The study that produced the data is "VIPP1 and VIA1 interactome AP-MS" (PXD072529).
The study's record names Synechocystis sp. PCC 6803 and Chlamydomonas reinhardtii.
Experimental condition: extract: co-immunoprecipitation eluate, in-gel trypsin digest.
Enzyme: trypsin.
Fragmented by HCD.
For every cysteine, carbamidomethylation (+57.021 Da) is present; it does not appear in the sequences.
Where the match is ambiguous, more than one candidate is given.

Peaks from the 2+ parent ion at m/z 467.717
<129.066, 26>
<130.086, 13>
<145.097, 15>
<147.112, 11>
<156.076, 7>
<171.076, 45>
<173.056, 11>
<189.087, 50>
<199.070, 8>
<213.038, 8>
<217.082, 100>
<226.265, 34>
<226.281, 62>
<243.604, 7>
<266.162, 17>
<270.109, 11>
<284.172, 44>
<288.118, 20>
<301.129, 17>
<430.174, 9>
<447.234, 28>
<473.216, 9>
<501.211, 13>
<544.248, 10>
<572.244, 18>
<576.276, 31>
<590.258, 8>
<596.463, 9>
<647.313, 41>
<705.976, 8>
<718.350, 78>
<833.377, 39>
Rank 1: TDAAEYHK
Estimated confidence: 99%
Mods: none
Molecular formula: C40H59N11O15
Calculated monoisotopic mass: 933.4192 Da
Bonds covered: 7 of 7
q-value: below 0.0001
Source protein: 40S ribosomal protein S6 (CHLRE_09g400650v5, A8J1G8)
Location: 208-215
Organism: Chlamydomonas reinhardtii
Measured neutral mass: 933.419 Da
Order not fixed by the main ion series: none
Peak labels: 130.086 (y1-NH3), 147.112 (y1), 189.087 (a2), 199.070 (b2-H2O), 217.082 (b2), 266.162 (y2-H2O), 270.109 (b3-H2O), 284.172 (y2), 288.118 (b3), 301.129 (int. YH), 430.174 (int. EYH), 447.234 (y3), 501.211 (int. AEYH), 576.276 (y4), 647.313 (y5), 718.350 (y6), 833.377 (y7)